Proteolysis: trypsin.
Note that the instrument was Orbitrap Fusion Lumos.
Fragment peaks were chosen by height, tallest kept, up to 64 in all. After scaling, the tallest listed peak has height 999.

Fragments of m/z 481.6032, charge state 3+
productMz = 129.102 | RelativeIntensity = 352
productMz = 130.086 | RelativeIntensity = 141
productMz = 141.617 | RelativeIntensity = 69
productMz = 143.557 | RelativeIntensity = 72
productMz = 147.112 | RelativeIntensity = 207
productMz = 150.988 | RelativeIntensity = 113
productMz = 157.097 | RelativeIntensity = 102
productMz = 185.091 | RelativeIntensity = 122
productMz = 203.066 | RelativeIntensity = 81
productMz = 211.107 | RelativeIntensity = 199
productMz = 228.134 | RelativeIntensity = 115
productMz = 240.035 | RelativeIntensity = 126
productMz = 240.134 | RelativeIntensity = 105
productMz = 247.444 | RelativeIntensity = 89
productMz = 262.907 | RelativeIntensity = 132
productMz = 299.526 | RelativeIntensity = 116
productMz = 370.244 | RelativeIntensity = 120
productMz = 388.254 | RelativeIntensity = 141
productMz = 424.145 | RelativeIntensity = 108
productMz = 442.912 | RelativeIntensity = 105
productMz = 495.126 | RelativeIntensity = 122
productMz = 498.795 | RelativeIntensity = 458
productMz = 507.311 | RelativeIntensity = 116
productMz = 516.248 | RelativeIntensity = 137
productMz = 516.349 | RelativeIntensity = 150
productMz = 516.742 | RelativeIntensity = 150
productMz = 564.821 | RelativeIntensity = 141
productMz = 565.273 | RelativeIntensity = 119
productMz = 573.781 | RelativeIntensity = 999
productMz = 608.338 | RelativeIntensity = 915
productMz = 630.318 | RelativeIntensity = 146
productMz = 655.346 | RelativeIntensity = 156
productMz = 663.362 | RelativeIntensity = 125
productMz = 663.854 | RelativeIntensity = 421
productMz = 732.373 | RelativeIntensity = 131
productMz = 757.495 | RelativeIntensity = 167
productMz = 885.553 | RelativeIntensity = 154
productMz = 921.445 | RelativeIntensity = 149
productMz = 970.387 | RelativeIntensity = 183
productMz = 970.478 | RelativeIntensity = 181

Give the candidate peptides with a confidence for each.
VQSDQQQIKQLK [0.99]

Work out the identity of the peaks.
608.338 → y10^2
498.795 → y8-17^2
663.854 → y11-17^2
129.102 → y1-18
147.112 → y1
211.107 → b2-17
757.495 → y6
885.553 → y7
516.349 → y4
388.254 → y3
130.086 → y1-17
564.821 → y9^2
663.362 → y11-18^2
370.244 → y3-18
507.311 → y8^2
228.134 → b2
203.066 → internal SD